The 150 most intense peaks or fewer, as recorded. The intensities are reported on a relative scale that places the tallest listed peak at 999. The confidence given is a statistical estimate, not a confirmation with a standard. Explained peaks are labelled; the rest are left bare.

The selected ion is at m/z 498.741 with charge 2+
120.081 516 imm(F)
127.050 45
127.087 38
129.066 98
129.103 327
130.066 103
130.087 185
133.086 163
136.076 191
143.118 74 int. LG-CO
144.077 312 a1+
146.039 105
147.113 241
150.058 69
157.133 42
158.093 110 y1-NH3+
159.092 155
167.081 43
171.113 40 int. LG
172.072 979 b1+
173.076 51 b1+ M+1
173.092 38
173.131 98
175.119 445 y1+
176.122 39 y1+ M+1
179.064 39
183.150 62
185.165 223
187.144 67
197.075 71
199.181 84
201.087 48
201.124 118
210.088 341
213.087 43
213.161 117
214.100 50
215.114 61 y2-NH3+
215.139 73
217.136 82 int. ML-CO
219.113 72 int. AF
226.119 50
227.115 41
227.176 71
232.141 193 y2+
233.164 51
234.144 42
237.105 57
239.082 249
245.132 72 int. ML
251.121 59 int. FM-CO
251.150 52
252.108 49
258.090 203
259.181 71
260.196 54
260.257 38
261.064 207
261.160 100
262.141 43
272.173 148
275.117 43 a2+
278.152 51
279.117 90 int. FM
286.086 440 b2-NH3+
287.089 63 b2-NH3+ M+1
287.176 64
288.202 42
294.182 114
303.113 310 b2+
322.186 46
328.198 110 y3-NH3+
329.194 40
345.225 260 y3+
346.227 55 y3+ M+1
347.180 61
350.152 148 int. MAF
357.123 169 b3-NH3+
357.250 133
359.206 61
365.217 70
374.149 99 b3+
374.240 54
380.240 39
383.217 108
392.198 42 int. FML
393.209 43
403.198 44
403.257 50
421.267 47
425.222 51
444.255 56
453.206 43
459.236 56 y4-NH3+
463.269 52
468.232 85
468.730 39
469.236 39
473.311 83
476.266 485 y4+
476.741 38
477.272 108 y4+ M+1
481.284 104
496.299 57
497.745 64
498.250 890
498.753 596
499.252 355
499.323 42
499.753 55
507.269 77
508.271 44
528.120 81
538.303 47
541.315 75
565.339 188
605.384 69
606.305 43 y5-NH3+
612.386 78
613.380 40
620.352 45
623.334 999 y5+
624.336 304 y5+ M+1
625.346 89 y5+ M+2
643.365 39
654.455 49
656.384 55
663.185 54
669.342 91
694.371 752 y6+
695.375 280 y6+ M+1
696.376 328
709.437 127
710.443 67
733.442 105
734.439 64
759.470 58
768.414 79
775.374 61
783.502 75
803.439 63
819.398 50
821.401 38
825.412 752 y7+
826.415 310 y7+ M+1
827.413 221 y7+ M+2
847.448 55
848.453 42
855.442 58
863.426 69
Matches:
  [+43.0058]-QMAFMLGR [very high, 99%]
Species: Homo sapiens

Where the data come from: organism=Homo sapiens. Proteins were subjected to digestion with trypsin. How were the ions fragmented? By HCD.